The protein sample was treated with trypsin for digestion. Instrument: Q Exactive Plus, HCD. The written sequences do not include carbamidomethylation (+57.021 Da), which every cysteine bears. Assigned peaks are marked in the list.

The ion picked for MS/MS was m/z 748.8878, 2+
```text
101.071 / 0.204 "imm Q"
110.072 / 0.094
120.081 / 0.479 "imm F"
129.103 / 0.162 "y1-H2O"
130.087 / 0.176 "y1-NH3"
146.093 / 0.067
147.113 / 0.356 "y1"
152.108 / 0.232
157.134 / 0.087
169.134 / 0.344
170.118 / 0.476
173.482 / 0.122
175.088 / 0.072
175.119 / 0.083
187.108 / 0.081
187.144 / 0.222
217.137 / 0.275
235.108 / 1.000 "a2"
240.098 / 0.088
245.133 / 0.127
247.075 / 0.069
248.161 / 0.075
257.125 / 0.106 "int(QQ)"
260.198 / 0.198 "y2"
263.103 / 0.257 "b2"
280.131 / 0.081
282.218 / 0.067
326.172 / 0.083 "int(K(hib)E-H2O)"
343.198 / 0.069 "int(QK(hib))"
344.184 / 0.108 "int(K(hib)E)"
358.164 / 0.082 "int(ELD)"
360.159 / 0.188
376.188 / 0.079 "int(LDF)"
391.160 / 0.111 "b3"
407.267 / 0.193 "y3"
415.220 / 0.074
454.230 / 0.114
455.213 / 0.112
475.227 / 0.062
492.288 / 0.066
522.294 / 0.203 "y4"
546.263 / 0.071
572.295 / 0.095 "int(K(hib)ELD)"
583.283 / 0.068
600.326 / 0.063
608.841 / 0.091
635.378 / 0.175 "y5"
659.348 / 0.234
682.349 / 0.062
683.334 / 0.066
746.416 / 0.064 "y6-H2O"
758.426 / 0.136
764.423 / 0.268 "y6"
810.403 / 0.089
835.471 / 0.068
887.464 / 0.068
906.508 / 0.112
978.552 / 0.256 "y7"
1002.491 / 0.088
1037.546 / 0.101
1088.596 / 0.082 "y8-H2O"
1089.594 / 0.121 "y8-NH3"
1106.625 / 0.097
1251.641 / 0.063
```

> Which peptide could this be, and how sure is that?
DFQQK(hib)ELDFIK (probable, 90%)

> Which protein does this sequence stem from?
Neurabin-1 (Ppp1r9a, H3BJD6), residues 774 to 784.

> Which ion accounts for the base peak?
m/z 235.108 = a2; the first 2 residues (DF), charge 1+, minus CO.

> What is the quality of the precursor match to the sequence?
The m/z should be 748.8852 in theory, so the error is +3.5 ppm.